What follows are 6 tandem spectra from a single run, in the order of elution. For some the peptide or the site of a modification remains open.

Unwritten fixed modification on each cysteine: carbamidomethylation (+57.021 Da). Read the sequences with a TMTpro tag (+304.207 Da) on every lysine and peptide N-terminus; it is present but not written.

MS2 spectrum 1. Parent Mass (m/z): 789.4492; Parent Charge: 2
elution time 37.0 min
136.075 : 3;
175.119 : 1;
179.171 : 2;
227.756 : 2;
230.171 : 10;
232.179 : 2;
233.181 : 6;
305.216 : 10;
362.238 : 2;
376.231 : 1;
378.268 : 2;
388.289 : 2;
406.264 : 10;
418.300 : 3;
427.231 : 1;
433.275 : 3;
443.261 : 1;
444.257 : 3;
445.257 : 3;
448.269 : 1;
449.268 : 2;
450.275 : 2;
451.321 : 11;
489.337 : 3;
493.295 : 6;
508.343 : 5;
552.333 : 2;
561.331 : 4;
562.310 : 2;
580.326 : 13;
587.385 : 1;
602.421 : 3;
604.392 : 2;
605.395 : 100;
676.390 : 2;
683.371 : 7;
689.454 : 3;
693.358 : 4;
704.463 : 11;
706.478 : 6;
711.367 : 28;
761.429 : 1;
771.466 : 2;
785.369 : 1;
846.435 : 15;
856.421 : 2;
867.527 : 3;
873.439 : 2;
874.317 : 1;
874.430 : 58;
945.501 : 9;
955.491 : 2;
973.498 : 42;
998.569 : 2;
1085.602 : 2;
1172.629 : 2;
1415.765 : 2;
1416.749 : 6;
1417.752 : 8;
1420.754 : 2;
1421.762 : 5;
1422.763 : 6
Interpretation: TSSMYVPGK
ID confidence: confident
Formula: C58[13C]14H118N12[15N]4O20S
Intensity explained: 76%
Source protein: Prefoldin subunit 5 (PFDN5, Q99471)
Observed mass: 1576.884 Da
Fragment assignments:
136.075 : 3 (immonium Y);
175.119 : 1 (?);
179.171 : 2 (?);
227.756 : 2 (?);
230.171 : 10 (?);
232.179 : 2 (?);
233.181 : 6 (?);
305.216 : 10 (intact tag);
362.238 : 2 (?);
376.231 : 1 (?);
378.268 : 2 (a1);
388.289 : 2 (?);
406.264 : 10 (b1);
418.300 : 3 (?);
427.231 : 1 (?);
433.275 : 3 (?);
443.261 : 1 (?);
444.257 : 3 (?);
445.257 : 3 (?);
448.269 : 1 (?);
449.268 : 2 (?);
450.275 : 2 (?);
451.321 : 11 (y1);
489.337 : 3 (?);
493.295 : 6 (b2);
508.343 : 5 (y2);
552.333 : 2 (a3);
561.331 : 4 (?);
562.310 : 2 (?);
580.326 : 13 (b3);
587.385 : 1 (y3-18);
602.421 : 3 (?);
604.392 : 2 (?);
605.395 : 100 (y3);
676.390 : 2 (?);
683.371 : 7 (a4);
689.454 : 3 (?);
693.358 : 4 (b4-18);
704.463 : 11 (y4);
706.478 : 6 (?);
711.367 : 28 (b4);
761.429 : 1 (?);
771.466 : 2 (?);
785.369 : 1 (?);
846.435 : 15 (a5);
856.421 : 2 (b5-18);
867.527 : 3 (y5);
873.439 : 2 (?);
874.317 : 1 (?);
874.430 : 58 (b5);
945.501 : 9 (a6);
955.491 : 2 (b6-18);
973.498 : 42 (b6);
998.569 : 2 (y6);
1085.602 : 2 (y7);
1172.629 : 2 (y8);
1415.765 : 2 (?);
1416.749 : 6 (?);
1417.752 : 8 (?);
1420.754 : 2 (?);
1421.762 : 5 (?);
1422.763 : 6 (?)

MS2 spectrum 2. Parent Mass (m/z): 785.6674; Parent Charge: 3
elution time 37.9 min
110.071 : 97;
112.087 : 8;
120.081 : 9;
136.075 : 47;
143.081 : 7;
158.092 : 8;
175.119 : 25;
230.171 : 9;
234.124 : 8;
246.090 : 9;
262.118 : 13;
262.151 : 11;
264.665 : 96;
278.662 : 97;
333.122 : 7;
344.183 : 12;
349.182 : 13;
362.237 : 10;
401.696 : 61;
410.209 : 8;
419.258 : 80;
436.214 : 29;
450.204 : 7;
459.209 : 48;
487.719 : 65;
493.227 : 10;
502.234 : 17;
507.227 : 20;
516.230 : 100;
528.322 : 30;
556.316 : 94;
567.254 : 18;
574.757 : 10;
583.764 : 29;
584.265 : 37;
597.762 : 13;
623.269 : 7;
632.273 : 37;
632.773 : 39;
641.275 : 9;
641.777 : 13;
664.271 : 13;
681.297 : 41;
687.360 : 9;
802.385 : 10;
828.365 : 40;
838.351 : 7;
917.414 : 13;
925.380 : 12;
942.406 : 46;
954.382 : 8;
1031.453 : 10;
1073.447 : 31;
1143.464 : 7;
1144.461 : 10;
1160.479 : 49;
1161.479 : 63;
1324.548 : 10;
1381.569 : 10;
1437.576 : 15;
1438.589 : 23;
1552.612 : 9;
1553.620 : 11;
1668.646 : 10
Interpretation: GGHMDDGGYSMNFNMSSSR isolated at M+1
ID confidence: probable
Formula: C89[13C]7H145N27[15N]2O34S3
Intensity explained: 84%
Observed mass: 2353.980 Da (M+1 peak)
Fragment assignments:
110.071 : 97 (immonium H);
112.087 : 8 (immonium R-17);
120.081 : 9 (immonium F);
136.075 : 47 (immonium Y);
143.081 : 7 (?);
158.092 : 8 (y1-17);
175.119 : 25 (y1);
230.171 : 9 (?);
234.124 : 8 (int(NF-28));
246.090 : 9 (int(MN));
262.118 : 13 (int(NF));
262.151 : 11 (y2);
264.665 : 96 (?);
278.662 : 97 (b3^2);
333.122 : 7 (int(SMN));
344.183 : 12 (b4^2);
349.182 : 13 (y3);
362.237 : 10 (b1);
401.696 : 61 (b5^2);
410.209 : 8 (?);
419.258 : 80 (b2);
436.214 : 29 (y4);
450.204 : 7 (b6-18^2);
459.209 : 48 (b6^2);
487.719 : 65 (b7^2);
493.227 : 10 (?);
502.234 : 17 (?);
507.227 : 20 (b8-18^2);
516.230 : 100 (b8^2);
528.322 : 30 (a3);
556.316 : 94 (b3);
567.254 : 18 (y5);
574.757 : 10 (?);
583.764 : 29 (?);
584.265 : 37 (?);
597.762 : 13 (b9^2);
623.269 : 7 (?);
632.273 : 37 (b10-18^2);
632.773 : 39 (b10-18^2 13C);
641.275 : 9 (b10^2);
641.777 : 13 (b10^2 13C);
664.271 : 13 (y6-17);
681.297 : 41 (y6);
687.360 : 9 (b4);
802.385 : 10 (b5);
828.365 : 40 (y7);
838.351 : 7 (?);
917.414 : 13 (b6);
925.380 : 12 (y8-17);
942.406 : 46 (y8);
954.382 : 8 (?);
1031.453 : 10 (b8);
1073.447 : 31 (y9);
1143.464 : 7 (y10-17);
1144.461 : 10 (y10-17 13C);
1160.479 : 49 (y10);
1161.479 : 63 (y10 13C);
1324.548 : 10 (?);
1381.569 : 10 (?);
1437.576 : 15 (y13);
1438.589 : 23 (y13 13C);
1552.612 : 9 (y14);
1553.620 : 11 (y14 13C);
1668.646 : 10 (?)

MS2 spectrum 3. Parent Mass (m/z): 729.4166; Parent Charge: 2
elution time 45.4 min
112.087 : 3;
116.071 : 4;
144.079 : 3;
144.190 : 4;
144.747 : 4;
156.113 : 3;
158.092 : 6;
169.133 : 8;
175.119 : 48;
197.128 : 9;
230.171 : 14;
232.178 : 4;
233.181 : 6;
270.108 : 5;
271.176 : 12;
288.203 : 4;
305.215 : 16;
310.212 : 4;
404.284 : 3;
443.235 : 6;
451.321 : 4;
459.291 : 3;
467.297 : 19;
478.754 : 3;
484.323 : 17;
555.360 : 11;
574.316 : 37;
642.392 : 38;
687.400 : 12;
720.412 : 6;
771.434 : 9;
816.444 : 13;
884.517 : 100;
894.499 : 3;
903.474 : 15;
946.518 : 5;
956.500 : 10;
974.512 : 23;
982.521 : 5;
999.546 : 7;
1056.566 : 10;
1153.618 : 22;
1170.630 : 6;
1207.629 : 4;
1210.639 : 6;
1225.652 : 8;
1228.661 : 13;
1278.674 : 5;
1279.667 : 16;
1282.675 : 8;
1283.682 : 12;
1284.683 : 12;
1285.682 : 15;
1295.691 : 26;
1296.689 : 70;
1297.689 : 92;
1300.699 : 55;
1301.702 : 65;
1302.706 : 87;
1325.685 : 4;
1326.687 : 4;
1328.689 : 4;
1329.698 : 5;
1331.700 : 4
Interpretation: PGDLESAPVLR
ID confidence: confident
Formula: C58[13C]7H109N15[15N]2O20
Intensity explained: 42%
Source protein: Cation-independent mannose-6-phosphate receptor (IGF2R, P11717)
Observed mass: 1456.819 Da
Fragment assignments:
112.087 : 3 (immonium R-17);
116.071 : 4 (?);
144.079 : 3 (?);
144.190 : 4 (?);
144.747 : 4 (?);
156.113 : 3 (?);
158.092 : 6 (y1-17);
169.133 : 8 (?);
175.119 : 48 (y1);
197.128 : 9 (?);
230.171 : 14 (?);
232.178 : 4 (?);
233.181 : 6 (?);
270.108 : 5 (?);
271.176 : 12 (y2-17);
288.203 : 4 (y2);
305.215 : 16 (intact tag);
310.212 : 4 (int(PVL));
404.284 : 3 (?);
443.235 : 6 (?);
451.321 : 4 (?);
459.291 : 3 (b2);
467.297 : 19 (y4-17);
478.754 : 3 (?);
484.323 : 17 (y4);
555.360 : 11 (y5);
574.316 : 37 (b3);
642.392 : 38 (y6);
687.400 : 12 (b4);
720.412 : 6 (precursor-18^2);
771.434 : 9 (y7);
816.444 : 13 (b5);
884.517 : 100 (y8);
894.499 : 3 (?);
903.474 : 15 (b6);
946.518 : 5 (a7);
956.500 : 10 (b7-18);
974.512 : 23 (b7);
982.521 : 5 (y9-17);
999.546 : 7 (y9);
1056.566 : 10 (y10);
1153.618 : 22 (?);
1170.630 : 6 (b9);
1207.629 : 4 (?);
1210.639 : 6 (?);
1225.652 : 8 (?);
1228.661 : 13 (?);
1278.674 : 5 (?);
1279.667 : 16 (?);
1282.675 : 8 (?);
1283.682 : 12 (?);
1284.683 : 12 (?);
1285.682 : 15 (?);
1295.691 : 26 (?);
1296.689 : 70 (?);
1297.689 : 92 (?);
1300.699 : 55 (?);
1301.702 : 65 (?);
1302.706 : 87 (?);
1325.685 : 4 (?);
1326.687 : 4 (?);
1328.689 : 4 (?);
1329.698 : 5 (?);
1331.700 : 4 (?)

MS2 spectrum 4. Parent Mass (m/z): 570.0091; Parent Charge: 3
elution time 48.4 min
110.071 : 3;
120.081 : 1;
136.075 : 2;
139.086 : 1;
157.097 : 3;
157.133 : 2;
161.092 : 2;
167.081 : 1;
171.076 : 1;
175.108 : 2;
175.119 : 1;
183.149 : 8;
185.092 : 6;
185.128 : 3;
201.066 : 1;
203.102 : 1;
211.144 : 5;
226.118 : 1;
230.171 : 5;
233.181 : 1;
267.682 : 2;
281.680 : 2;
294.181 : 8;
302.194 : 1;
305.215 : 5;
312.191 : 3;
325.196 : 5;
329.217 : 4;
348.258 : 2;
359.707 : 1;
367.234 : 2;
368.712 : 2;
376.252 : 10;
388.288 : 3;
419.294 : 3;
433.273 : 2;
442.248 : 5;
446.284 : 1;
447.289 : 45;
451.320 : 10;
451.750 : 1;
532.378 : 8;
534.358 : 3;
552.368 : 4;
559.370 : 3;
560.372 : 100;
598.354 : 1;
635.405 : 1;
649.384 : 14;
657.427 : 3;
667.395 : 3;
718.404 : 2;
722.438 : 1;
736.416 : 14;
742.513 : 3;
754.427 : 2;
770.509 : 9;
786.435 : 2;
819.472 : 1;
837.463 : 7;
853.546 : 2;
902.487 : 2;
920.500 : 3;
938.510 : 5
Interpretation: no confident match
Observed mass: 1707.005 Da

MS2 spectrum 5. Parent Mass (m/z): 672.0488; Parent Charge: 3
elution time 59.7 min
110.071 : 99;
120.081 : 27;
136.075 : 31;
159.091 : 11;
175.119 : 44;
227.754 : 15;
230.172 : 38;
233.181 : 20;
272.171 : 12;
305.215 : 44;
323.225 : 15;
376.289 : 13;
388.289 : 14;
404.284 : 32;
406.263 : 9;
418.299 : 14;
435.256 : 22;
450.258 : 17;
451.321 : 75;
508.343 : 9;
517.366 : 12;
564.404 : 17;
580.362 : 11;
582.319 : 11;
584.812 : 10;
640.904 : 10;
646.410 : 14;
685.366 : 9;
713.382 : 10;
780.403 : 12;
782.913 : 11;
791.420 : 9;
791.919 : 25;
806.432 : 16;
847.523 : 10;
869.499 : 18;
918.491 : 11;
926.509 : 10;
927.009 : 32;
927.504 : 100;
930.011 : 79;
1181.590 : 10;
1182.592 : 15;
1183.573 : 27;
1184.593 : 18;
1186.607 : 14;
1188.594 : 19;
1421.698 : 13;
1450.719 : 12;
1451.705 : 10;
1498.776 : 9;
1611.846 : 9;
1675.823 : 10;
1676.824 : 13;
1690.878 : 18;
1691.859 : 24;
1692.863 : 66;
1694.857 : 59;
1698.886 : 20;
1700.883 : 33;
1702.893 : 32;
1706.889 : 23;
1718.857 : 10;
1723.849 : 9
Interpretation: VIEEQLEPAVEK with a sodium ion in place of a proton (+21.982 Da); the site is not settled
ID confidence: possible
Observed mass: 2013.125 Da
Fragment assignments:
110.071 : 99 (?);
120.081 : 27 (?);
136.075 : 31 (?);
159.091 : 11 (?);
175.119 : 44 (?);
227.754 : 15 (?);
230.172 : 38 (?);
233.181 : 20 (?);
272.171 : 12 (?);
305.215 : 44 (intact tag);
323.225 : 15 (?);
376.289 : 13 (a1);
388.289 : 14 (?);
404.284 : 32 (b1);
406.263 : 9 (?);
418.299 : 14 (?);
435.256 : 22 (?);
450.258 : 17 (?);
451.321 : 75 (y1);
508.343 : 9 (?);
517.366 : 12 (b2);
564.404 : 17 (?);
580.362 : 11 (y2);
582.319 : 11 (?);
584.812 : 10 (?);
640.904 : 10 (?);
646.410 : 14 (b3);
685.366 : 9 (?);
713.382 : 10 (?);
780.403 : 12 (?);
782.913 : 11 (?);
791.420 : 9 (?);
791.919 : 25 (?);
806.432 : 16 (?);
847.523 : 10 (y5);
869.499 : 18 (?);
918.491 : 11 (?);
926.509 : 10 (?);
927.009 : 32 (?);
927.504 : 100 (?);
930.011 : 79 (?);
1181.590 : 10 (?);
1182.592 : 15 (?);
1183.573 : 27 (?);
1184.593 : 18 (?);
1186.607 : 14 (?);
1188.594 : 19 (?);
1421.698 : 13 (?);
1450.719 : 12 (?);
1451.705 : 10 (?);
1498.776 : 9 (?);
1611.846 : 9 (?);
1675.823 : 10 (?);
1676.824 : 13 (?);
1690.878 : 18 (?);
1691.859 : 24 (?);
1692.863 : 66 (?);
1694.857 : 59 (?);
1698.886 : 20 (?);
1700.883 : 33 (?);
1702.893 : 32 (?);
1706.889 : 23 (?);
1718.857 : 10 (?);
1723.849 : 9 (?)

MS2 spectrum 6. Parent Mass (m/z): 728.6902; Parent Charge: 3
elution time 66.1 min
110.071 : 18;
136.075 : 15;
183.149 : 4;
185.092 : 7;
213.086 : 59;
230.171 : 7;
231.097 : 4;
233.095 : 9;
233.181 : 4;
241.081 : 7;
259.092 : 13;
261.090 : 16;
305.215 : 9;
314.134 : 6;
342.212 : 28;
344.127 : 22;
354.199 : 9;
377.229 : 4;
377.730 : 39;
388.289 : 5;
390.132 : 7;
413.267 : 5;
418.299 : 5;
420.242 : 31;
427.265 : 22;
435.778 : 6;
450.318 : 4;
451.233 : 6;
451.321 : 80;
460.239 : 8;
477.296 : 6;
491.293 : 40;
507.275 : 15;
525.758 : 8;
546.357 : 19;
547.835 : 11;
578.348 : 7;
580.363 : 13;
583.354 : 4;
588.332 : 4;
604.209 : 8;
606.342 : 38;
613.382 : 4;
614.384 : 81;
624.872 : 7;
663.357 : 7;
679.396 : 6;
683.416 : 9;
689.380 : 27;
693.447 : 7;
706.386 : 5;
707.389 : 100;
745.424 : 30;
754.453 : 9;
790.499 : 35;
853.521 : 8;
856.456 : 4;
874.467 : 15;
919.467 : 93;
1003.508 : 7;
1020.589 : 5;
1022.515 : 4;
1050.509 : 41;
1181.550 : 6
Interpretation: N[Deamidated]SVTPDMMEEMYK
ID confidence: confident
Formula: C81[13C]14H152N16[15N]4O31S3
Intensity explained: 68%
Source protein: Large ribosomal subunit protein uL18 (RPL5, P46777)
Observed mass: 2183.049 Da
Fragment assignments:
110.071 : 18 (?);
136.075 : 15 (immonium Y);
183.149 : 4 (?);
185.092 : 7 (int(PD-28));
213.086 : 59 (int(PD));
230.171 : 7 (?);
231.097 : 4 (int(EE-28));
233.095 : 9 (int(ME-28));
233.181 : 4 (?);
241.081 : 7 (int(EE-18));
259.092 : 13 (int(EE));
261.090 : 16 (int(ME));
305.215 : 9 (intact tag);
314.134 : 6 (int(TPD));
342.212 : 28 (?);
344.127 : 22 (int(PDM));
354.199 : 9 (?);
377.229 : 4 (?);
377.730 : 39 (?);
388.289 : 5 (?);
390.132 : 7 (int(MEE));
413.267 : 5 (?);
418.299 : 5 (?);
420.242 : 31 (b1);
427.265 : 22 (?);
435.778 : 6 (?);
450.318 : 4 (?);
451.233 : 6 (?);
451.321 : 80 (y1);
460.239 : 8 (?);
477.296 : 6 (?);
491.293 : 40 (?);
507.275 : 15 (b2);
525.758 : 8 (?);
546.357 : 19 (?);
547.835 : 11 (?);
578.348 : 7 (a3);
580.363 : 13 (?);
583.354 : 4 (?);
588.332 : 4 (b3-18);
604.209 : 8 (int(PDMME));
606.342 : 38 (b3);
613.382 : 4 (?);
614.384 : 81 (y2);
624.872 : 7 (?);
663.357 : 7 (?);
679.396 : 6 (a4);
683.416 : 9 (?);
689.380 : 27 (b4-18);
693.447 : 7 (?);
706.386 : 5 (?);
707.389 : 100 (b4);
745.424 : 30 (y3);
754.453 : 9 (?);
790.499 : 35 (?);
853.521 : 8 (?);
856.456 : 4 (y4-18);
874.467 : 15 (y4);
919.467 : 93 (b6);
1003.508 : 7 (y5);
1020.589 : 5 (?);
1022.515 : 4 (a7);
1050.509 : 41 (b7);
1181.550 : 6 (b8)

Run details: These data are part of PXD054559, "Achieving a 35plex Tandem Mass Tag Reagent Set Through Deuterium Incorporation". Sample from Homo sapiens. Conditions of this sample: material: cells. The digesting enzyme was trypsin. Dissociation method: HCD.